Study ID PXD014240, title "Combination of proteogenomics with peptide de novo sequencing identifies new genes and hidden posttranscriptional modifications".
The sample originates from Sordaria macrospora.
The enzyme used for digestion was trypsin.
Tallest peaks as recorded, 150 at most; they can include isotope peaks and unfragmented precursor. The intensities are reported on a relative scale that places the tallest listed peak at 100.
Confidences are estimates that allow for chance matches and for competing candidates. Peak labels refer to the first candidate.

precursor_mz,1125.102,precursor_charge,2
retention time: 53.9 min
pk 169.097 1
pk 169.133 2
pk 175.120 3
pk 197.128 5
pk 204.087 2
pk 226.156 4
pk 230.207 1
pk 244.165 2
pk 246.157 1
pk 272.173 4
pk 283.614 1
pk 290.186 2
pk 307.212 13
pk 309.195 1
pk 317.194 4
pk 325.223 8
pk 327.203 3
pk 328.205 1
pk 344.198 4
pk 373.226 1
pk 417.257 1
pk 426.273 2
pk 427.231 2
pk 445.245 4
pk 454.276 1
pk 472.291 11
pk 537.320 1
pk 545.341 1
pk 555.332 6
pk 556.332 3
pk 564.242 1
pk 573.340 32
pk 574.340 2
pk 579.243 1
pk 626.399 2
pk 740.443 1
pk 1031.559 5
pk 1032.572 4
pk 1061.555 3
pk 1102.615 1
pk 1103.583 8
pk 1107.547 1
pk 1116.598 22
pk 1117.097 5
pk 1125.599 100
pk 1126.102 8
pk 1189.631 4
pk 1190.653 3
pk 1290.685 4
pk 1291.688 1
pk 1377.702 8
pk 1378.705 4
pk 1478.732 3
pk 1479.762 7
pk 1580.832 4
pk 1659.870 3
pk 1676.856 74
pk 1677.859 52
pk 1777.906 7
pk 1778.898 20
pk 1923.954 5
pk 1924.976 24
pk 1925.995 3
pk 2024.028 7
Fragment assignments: 175.120 is y1, 246.157 is y2, 317.194 is y3, 626.399 is y6, 740.443 is y7, 1031.559 is y10, 1102.615 is y11, 1189.631 is y12, 1290.685 is y13, 1377.702 is y14, 1478.732 is y15, 1676.856 is y17, 1777.906 is y18, 1924.976 is y19, 2024.028 is y20, 226.156 is b2, 325.223 is b3, 472.291 is b4, 573.340 is b5, 307.212 is b3-H2O, 454.276 is b4-H2O, 555.332 is b5-H2O, 545.341 is a5, 1116.598 is parent-NH3(2+), 169.133 is int(PV-CO), 197.128 is int(PV), 344.198 is int(PVF), 445.245 is int(PVFT), 556.332 is b5-H2O iso1, 574.340 is b5 iso1, 1117.097 is parent-NH3(2+) iso1, 1291.688 is y13 iso1, 1378.705 is y14 iso1, 1677.859 is y17 iso1, 1925.995 is y19 iso1
Proposed peptide: KPVFTPTTSTSAGSFNPIVAAR - 0.98
Mods: none | Elemental formula: C101H161N27O31 | Matched intensity: 64% | Backbone bonds with an ion: 15 of 21 | Protein's organism: Sordaria macrospora | Measured neutral mass: 2248.189 Da